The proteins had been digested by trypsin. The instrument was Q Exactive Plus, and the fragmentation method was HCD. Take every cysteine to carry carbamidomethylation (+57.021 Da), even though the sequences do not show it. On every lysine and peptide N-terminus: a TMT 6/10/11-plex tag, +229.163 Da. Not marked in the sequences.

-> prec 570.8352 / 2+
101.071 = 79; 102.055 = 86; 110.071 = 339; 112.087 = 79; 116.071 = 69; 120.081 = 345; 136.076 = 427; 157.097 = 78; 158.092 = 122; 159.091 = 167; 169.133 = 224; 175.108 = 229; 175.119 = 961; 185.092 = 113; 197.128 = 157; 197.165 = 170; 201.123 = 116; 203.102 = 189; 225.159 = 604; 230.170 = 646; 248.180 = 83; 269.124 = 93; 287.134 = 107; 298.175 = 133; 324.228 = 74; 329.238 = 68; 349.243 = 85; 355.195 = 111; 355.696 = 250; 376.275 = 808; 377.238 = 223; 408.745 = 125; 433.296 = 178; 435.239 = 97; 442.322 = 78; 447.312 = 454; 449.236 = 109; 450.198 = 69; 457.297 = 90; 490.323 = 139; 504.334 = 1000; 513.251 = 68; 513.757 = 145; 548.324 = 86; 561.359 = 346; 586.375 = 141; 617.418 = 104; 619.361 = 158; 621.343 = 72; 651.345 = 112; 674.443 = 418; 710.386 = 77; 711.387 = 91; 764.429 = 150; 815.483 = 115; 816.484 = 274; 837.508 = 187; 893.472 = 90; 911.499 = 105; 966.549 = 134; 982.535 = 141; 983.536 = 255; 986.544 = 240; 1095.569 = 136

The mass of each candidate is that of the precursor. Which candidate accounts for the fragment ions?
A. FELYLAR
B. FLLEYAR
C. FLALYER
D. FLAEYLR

The answer is C, FLALYER. Series b and y, matched ions: 5 for A, 6 for B, 9 for C and 7 for D.

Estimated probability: 0.99
Fragment matches:
  102.055 imm(E)
  112.087 imm(R-NH3)
  120.081 imm(F)
  136.076 imm(Y)
  158.092 y1-NH3
  175.119 y1
  230.170 whole tag
  287.134 y2-NH3
  349.243 a1
  377.238 b1
  450.198 y3-NH3
  490.323 b2
  561.359 b3
  651.345 y5
  674.443 b4
  764.429 y6
  837.508 b5
  966.549 b6